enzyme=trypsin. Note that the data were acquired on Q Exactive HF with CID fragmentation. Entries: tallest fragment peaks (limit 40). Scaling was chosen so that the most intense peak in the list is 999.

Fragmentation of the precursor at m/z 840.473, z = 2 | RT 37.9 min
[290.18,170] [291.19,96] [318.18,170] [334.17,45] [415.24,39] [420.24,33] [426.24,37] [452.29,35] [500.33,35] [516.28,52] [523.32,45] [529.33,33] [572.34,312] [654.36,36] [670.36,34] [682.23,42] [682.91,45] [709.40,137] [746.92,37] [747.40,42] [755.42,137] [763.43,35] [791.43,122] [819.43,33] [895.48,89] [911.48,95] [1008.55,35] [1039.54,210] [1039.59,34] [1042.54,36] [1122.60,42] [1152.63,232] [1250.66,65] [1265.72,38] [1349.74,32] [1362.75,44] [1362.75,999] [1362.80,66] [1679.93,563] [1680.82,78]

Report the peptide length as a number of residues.
It has 15 residues.

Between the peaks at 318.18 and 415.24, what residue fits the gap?
The spacing comes out at 97.06. That corresponds to proline (P), residue mass 97.05.

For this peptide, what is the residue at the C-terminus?
Lysine (K)

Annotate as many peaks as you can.
572.34 y6 | 709.40 y7 +H | 911.48 y9 +AM | 1039.54 y10 +Q | 1152.63 y11 +I | 1265.72 y12 +L | 1362.75 y13 +P | 755.42 y14(2+) +F | 318.18 b2 +(+57.02)-LF | 415.24 b3 +P | 290.18 a2 | 1679.93 parent | 452.29 internal PLIQ

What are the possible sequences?
(+57.02)-LFPLIQAMHPSLAGK (highly likely, 85%)

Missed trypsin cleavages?
Zero.